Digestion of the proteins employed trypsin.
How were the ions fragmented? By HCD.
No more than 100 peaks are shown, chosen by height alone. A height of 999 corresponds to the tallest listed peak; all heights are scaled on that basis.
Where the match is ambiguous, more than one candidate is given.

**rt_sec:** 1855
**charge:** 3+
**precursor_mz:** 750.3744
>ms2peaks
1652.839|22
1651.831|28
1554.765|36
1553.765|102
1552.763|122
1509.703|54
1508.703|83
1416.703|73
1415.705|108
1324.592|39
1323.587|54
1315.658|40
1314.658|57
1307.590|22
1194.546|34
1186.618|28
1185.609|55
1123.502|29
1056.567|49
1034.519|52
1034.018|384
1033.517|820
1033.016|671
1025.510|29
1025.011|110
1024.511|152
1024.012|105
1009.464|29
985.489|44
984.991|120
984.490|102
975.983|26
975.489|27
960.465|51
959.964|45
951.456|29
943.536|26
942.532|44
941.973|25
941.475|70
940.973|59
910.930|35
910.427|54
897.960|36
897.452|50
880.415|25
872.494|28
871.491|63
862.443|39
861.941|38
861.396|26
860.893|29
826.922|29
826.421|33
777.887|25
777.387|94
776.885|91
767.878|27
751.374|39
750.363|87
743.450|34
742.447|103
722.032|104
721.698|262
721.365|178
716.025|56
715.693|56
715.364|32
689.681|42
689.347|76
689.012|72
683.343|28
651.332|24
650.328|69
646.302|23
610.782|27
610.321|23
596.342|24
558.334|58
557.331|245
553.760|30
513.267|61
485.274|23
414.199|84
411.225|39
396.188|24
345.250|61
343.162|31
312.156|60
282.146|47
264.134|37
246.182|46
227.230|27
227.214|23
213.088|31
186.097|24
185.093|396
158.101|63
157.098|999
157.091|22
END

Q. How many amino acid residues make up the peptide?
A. Its length is 22 residues.

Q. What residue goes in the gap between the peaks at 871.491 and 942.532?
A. The separation is 71.041, consistent with alanine (A) at residue mass 71.037.

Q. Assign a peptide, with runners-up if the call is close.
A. SPPSSAAVHTEENAEGKPDVVK (0.99)

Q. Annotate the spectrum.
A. 246.182 [y2+], 345.250 [y3+], 557.331 [y5+], 742.447 [y7+], 871.491 [y8+], 942.532 [y9+], 1056.567 [y10+], 1185.609 [y11+], 1314.658 [y12+], 1415.705 [y13+], 1552.763 [y14+], 776.885 [y14++], 1651.831 [y15+], 826.421 [y15++], 861.941 [y16++], 897.452 [y17++], 940.973 [y18++], 984.490 [y19++], 1033.016 [y20++], 689.012 [y20+++], 721.365 [y21+++], 185.093 [b2+], 282.146 [b3+], 1307.590 [b13+], 767.878 [y14-H2O++], 975.489 [y19-H2O++], 1024.012 [y20-H2O++], 1024.511 [y20-NH3++], 264.134 [b3-H2O+], 157.098 [a2+], 213.088 [internal PD], 312.156 [internal PDV], 343.162 [internal PSSA], 411.225 [internal PDVV], 414.199 [internal PSSAA], 513.267 [internal PSSAAV], 158.101 [a2+ 13C], 186.097 [b2+ 13C], 558.334 [y5+ 13C], 689.347 [y20+++ 13C], 689.681 [y20+++ 13C2], 721.698 [y21+++ 13C], 722.032 [y21+++ 13C2], 743.450 [y7+ 13C], 777.387 [y14++ 13C], 777.887 [y14++ 13C2], 826.922 [y15++ 13C], 862.443 [y16++ 13C], 872.494 [y8+ 13C], 897.960 [y17++ 13C], 941.475 [y18++ 13C], 941.973 [y18++ 13C2], 943.536 [y9+ 13C], 975.983 [y19-H2O++ 13C], 984.991 [y19++ 13C], 985.489 [y19++ 13C2], 1025.011 [y20-NH3++ 13C], 1025.510 [y20-NH3++ 13C2], 1033.517 [y20++ 13C], 1034.018 [y20++ 13C2], 1034.519 [y20++ 13C3], 1186.618 [y11+ 13C], 1315.658 [y12+ 13C], 1416.703 [y13+ 13C], 1553.765 [y14+ 13C], 1554.765 [y14+ 13C2], 1652.839 [y15+ 13C]